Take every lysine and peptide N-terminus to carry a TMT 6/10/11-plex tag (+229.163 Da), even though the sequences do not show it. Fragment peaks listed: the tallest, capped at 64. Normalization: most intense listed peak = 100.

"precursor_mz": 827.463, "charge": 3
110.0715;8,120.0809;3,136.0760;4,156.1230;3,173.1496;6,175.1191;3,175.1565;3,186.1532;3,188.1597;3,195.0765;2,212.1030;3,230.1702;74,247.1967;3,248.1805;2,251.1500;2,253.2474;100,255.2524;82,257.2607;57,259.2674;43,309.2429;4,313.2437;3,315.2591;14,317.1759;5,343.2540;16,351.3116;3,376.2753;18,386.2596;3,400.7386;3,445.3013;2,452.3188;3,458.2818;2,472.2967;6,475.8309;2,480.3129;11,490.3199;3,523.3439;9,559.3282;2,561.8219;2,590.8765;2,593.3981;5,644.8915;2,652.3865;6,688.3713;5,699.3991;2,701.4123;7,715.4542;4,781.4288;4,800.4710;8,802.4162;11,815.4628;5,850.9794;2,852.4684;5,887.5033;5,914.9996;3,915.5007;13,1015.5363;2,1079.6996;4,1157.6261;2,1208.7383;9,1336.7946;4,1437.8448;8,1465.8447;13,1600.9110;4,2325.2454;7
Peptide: LHLKEEAGEYAEEFK
Confidence: secure
Not ruled out: -
Theoretical neutral mass: 2479.3567 Da; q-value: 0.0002; Source protein: Endoplasmin homolog (KIW84_060072, A0A9D4VYL1); Location: 252-266; Taxon: Pisum sativum; Observed mass: 2479.367 Da
Assigned peaks:
y1: 376.2753
y2: 523.3439
y3: 652.3865
y4: 781.4288
y5: 852.4684
y6: 1015.5363
b1: 343.2540
b2: 480.3129
b3: 593.3981
b4++: 475.8309
b5: 1079.6996
b6: 1208.7383
b8: 1336.7946
b9: 1465.8447
b12++: 914.9996
a1: 315.2591
a2: 452.3188
a9: 1437.8448
immonium H: 110.0715
immonium F: 120.0809
immonium Y: 136.0760
whole tag: 230.1702

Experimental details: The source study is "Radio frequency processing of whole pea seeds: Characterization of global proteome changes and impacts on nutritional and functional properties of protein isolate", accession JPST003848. The sample was sourced from Lathyrus oleraceus subsp. oleraceus. Experimental condition: material: seed protein isolate. For digestion, trypsin was used. What were the spectra measured on? Q Exactive.